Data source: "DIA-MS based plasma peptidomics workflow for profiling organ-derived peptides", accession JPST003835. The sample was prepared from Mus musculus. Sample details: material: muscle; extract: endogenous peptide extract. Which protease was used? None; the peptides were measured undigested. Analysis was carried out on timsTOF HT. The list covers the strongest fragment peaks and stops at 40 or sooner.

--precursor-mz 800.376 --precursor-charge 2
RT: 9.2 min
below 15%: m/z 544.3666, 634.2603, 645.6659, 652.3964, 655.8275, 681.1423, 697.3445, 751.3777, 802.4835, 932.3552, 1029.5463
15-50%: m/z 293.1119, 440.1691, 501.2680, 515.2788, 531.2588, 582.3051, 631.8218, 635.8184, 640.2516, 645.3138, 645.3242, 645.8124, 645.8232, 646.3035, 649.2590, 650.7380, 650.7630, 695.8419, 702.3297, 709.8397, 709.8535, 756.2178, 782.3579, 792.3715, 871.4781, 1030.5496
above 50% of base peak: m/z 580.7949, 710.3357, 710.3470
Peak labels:
- y3 +EEY, 440.1691
- b10, 871.4781
- b12 +SA, 1029.5463
- b12++, 515.2788
- b13++ +M, 580.7949
- b14++ +E, 645.3138
- b15++ +E, 709.8397
- y2-H2O, 293.1119
- b7-H2O, 652.3964
- b12 isotope, 1030.5496
Putative peptide: KIRAGGSGSGSAMEEY [high]
PTMs: none | Chemical formula: C65H106N20O25S | Monoisotopic mass: 1598.7359 Da | Matched intensity: 23% | Bonds covered: 5 of 15 | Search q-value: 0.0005 | Observed mass: 1598.737 Da | Stretches of unproven order: K1-G10, S11-A12